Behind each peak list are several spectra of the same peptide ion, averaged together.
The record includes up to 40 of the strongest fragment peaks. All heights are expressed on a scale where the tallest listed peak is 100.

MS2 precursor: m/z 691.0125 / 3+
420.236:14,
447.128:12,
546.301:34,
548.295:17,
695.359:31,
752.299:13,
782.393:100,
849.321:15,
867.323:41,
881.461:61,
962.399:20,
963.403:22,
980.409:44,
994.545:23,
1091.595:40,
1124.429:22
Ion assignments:
782.393	y7
881.461	y8
980.409	b9
867.323	b8
1091.595	y10
546.301	y10++
695.359	y6
994.545	y9
963.403	b9-H2O isotope
962.399	b9-H2O
548.295	y5
849.321	b8-H2O
420.236	y4
752.299	b7
447.128	int. TDDD
Best match: SLGYTDDDLPLVSFQSVSK
Confidence: confident
Chemical formula: C92H143N21O33; Calculated monoisotopic mass: 2070.0157 Da; Matched intensity: 96%; Backbone bonds with an ion: 9 of 18; Residues the ladder does not order: S1-D7, S16-K19

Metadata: Organism: Zea mays. Ion dissociation was performed by CID.